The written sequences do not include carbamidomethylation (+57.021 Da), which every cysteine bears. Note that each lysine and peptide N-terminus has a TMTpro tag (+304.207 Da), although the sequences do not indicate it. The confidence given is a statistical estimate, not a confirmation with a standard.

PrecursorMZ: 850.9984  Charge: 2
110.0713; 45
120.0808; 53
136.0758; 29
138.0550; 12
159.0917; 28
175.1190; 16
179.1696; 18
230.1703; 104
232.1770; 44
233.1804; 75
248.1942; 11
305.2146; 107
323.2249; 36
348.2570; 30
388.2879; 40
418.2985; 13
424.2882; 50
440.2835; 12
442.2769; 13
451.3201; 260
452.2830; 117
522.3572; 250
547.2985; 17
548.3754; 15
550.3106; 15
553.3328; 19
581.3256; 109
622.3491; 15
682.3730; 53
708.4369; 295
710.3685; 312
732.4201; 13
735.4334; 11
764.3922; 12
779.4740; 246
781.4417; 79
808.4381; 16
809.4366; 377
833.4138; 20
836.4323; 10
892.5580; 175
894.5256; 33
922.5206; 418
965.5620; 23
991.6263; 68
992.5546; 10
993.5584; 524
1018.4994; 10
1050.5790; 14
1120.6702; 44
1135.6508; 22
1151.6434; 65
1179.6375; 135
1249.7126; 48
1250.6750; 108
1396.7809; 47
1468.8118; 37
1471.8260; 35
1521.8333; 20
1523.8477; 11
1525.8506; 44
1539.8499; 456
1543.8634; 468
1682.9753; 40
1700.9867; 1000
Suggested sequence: FEEVLAWAK [99%]
Elemental formula: C69[13C]14H127N13[15N]4O20
Precursor mass error: +1.7 ppm
Explained intensity: 73%
Backbone bonds with an ion: 8 of 8
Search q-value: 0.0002
Residues the ladder does not order: none
Marked peaks:
120.08,immonium F
159.09,immonium W
305.21,whole tag
424.29,a1
451.32,y1
452.28,b1
522.36,y2
553.33,a2
581.33,b2
682.37,a3
708.44,y3
710.37,b3
779.47,y4
781.44,a4
809.44,b4
892.56,y5
894.53,a5
922.52,b5
965.56,a6
991.63,y6
993.56,b6
1120.67,y7
1151.64,a7
1179.64,b7
1249.71,y8
1250.68,b8
1700.99,parent

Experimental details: The sample is from Rattus norvegicus. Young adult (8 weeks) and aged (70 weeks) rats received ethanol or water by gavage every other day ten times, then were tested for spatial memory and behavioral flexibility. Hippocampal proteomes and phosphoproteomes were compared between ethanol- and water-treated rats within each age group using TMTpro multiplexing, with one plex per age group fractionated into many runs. Experimental condition: material: hippocampus; time: aged (70 weeks old at start); tmt mix: ethanol gavage and water gavage rats; fraction: 12. Digestion: trypsin. Spectra from Q Exactive HF.